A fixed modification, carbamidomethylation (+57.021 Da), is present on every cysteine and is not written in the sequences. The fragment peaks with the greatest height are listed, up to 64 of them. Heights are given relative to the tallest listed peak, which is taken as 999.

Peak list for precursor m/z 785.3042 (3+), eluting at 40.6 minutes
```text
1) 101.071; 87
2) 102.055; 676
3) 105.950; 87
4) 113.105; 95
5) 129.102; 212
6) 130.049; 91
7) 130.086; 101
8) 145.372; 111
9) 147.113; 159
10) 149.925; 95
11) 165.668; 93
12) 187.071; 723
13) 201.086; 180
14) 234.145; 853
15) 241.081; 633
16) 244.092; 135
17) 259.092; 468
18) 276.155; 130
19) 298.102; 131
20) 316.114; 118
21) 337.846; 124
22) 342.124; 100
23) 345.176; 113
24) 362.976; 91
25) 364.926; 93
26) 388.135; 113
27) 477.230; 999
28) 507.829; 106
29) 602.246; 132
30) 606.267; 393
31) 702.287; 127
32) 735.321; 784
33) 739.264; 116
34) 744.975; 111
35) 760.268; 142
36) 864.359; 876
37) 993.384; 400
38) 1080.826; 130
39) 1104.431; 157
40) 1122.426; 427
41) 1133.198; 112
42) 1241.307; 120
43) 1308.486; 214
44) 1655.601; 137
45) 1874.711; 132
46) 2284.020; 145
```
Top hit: AEQGSEEEGEGEEEEEEGGESK
How sure: secure
Other possibilities: none found
Explained intensity: 80%
Bonds covered: 11 of 21
Protein match: ATP-binding cassette sub-family F member 1 (ABCF1, Q8NE71)
Species: Homo sapiens
Observed mass: 2352.891 Da
Stretches of unproven order: A1-E2, Q3-E6, E7-E10, G11-E12, G18-E20
Assigned peaks: 101.07 = imm Q | 102.06 = imm E | 129.10 = y1-H2O | 130.09 = y1-NH3 | 147.11 = y1 | 187.07 = int. EG | 201.09 = b2 | 234.15 = y2 | 241.08 = int. EE-H2O | 244.09 = int. GEG | 259.09 = int. EE | 298.10 = int. EEG-H2O | 316.11 = int. EEG | 345.18 = y3-H2O | 388.14 = int. EEE | 477.23 = y5 | 602.25 = b6 | 606.27 = y6 | 735.32 = y7 | 739.26 = y14-NH3(2+) | 864.36 = y8 | 993.38 = y9 | 1104.43 = y10-H2O | 1122.43 = y10 | 1308.49 = y12

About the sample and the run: The sample material stems from Homo sapiens. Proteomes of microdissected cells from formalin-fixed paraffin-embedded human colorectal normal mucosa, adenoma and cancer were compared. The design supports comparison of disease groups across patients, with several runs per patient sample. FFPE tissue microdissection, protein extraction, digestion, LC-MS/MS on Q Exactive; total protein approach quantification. The sample: material: colorectal tissue, microdissected cells (FFPE); clinical group: cancer. The protease here was trypsin. Which fragmentation method? HCD.